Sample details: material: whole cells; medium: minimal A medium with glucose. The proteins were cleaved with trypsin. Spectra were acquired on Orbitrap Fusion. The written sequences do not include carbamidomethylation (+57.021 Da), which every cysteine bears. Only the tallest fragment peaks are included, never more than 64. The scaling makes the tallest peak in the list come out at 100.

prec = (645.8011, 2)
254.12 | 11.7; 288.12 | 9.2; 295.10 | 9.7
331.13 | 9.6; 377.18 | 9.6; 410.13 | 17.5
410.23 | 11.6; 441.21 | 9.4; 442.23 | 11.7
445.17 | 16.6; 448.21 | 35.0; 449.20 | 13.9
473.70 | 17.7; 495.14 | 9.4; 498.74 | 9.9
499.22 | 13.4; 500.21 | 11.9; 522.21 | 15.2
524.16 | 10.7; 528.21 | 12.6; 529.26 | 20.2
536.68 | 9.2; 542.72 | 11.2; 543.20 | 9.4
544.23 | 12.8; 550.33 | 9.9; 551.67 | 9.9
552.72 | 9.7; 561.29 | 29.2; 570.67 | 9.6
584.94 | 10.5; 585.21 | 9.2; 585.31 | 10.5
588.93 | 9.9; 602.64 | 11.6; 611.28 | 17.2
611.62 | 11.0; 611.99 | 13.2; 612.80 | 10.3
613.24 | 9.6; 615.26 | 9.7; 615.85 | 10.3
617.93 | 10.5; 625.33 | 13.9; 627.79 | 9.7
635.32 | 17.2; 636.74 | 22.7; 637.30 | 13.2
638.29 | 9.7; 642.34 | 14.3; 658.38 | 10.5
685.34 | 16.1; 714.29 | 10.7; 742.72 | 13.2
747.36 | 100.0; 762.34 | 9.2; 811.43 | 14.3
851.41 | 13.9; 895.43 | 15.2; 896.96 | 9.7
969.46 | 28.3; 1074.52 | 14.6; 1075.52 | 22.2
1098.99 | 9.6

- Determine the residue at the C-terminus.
  Lysine [K].

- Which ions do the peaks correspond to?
  448.21,y(4)
561.29,y(5)
747.36,y(6)
1074.52,y(10)
331.13,b(4)
445.17,b(5)
544.23,b(6)

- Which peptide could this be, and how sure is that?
  SEGGNVWLDADK [99%]

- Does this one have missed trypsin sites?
  Zero missed sites.